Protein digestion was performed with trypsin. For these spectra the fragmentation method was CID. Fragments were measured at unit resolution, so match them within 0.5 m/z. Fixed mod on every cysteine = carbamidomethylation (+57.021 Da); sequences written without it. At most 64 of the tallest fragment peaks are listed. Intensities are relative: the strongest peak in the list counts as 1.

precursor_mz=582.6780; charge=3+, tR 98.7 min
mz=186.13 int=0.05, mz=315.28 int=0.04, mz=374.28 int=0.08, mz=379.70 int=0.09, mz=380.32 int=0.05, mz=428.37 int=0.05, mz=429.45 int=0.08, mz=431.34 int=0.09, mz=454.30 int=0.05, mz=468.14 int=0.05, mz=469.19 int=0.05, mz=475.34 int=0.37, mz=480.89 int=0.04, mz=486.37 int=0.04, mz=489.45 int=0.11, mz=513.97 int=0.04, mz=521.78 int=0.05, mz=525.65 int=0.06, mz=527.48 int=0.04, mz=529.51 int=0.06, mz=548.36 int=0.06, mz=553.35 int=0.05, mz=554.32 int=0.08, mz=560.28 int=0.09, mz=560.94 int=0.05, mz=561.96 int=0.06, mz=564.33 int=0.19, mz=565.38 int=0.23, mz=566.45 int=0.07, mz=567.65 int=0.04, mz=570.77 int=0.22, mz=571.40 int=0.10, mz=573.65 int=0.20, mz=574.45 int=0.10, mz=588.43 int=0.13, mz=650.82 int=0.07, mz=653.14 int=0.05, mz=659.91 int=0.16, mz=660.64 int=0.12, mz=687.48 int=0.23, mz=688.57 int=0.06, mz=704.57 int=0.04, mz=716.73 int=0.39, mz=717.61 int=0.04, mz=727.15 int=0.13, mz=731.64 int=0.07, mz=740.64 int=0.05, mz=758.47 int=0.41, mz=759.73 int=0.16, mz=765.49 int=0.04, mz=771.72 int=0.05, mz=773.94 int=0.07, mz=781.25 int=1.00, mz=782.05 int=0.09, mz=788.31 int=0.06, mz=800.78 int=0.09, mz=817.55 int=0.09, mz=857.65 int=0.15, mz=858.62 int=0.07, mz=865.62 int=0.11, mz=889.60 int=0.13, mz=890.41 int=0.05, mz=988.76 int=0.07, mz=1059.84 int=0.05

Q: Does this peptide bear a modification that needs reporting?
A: No, nothing to report.

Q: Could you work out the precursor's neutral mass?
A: 1745.012 Da, which is the difference m/z − 1.00728 multiplied by 3.

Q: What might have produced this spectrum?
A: GKELFNSLVAVVDKVK
Estimated probability: 99%
Other contenders: none found

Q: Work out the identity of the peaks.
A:
186.13,b2
315.28,b3
374.28,y3
428.37,b4
429.45,y8²⁺
489.45,y4
529.51,y10²⁺
588.43,y5
659.91,y12²⁺
687.48,y6
688.57,y6 isotope
716.73,y13²⁺
758.47,y7
781.25,y14²⁺
800.78,b15²⁺
857.65,y8
858.62,y8 isotope
889.60,b8
890.41,b8 isotope
988.76,b9